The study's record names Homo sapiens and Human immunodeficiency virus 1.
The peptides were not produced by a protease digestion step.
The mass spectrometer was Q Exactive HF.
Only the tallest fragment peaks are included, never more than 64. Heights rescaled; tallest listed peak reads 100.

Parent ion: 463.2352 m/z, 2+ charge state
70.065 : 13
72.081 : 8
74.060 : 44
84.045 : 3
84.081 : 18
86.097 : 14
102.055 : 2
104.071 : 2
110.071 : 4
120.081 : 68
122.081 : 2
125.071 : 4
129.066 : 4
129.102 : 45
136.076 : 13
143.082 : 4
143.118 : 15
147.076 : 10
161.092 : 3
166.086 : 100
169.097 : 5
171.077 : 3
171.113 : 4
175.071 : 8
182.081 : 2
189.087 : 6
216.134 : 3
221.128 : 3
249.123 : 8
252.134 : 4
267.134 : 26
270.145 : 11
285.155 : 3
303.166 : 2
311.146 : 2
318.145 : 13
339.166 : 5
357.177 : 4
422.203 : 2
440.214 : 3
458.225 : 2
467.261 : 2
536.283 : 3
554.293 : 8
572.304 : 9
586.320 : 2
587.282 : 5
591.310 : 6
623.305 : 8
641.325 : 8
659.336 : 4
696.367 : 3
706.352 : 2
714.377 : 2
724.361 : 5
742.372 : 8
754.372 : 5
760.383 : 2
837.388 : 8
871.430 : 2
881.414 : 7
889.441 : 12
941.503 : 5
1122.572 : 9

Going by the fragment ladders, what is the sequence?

The precursor, m/z 463.2352 with charge state 2+, has neutral mass 924.456 Da.

y ions, from the C-terminus, starting at water plus a proton (19.018):
y1 166.086: +147.068 = F
y2 267.134: +101.048 = T
y(n) 623.305: +356.171 = an unassigned stretch
Last y ion to MH+: 302.16 = an unassigned stretch

b ladder from the N-terminus, baseline proton = 1.007:
b2 175.071: +174.064 = possibly A + C, or S + S (order not shown)
b3 303.166: +128.095 = K
b(n) 572.304: +269.138 = an unassigned stretch
b(n) 659.336: +87.032 = S
b(n) 760.383: +101.047 = T
Between the last b ion and the whole peptide (MH+ - H2O): 147.07 = F

So far the sequence reads {174.064}K{269.138}STF, with masses in place of the unread parts.

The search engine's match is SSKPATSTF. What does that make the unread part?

The gap of 174.064 is SS, calculated 174.064.
The gap of 269.138 is PAT, calculated 269.138.
Calculated mass 924.455 Da; observed 924.456 Da.

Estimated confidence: 0.99
Ion assignments:
70.065  immonium P
74.060  immonium T
84.081  immonium K-NH3
120.081  immonium F
147.076  a2
161.092  TS-CO internal
166.086  y1
169.097  PA internal
171.077  TS-H2O internal
175.071  b2
189.087  TS internal
216.134  SK internal
249.123  y2-H2O
252.134  PAT-H2O internal
267.134  y2
270.145  PAT internal
285.155  b3-H2O
303.166  b3
357.177  PATS internal
458.225  PATST internal
554.293  b6-H2O
572.304  b6
623.305  y6
641.325  b7-H2O
659.336  b7
742.372  b8-H2O
760.383  b8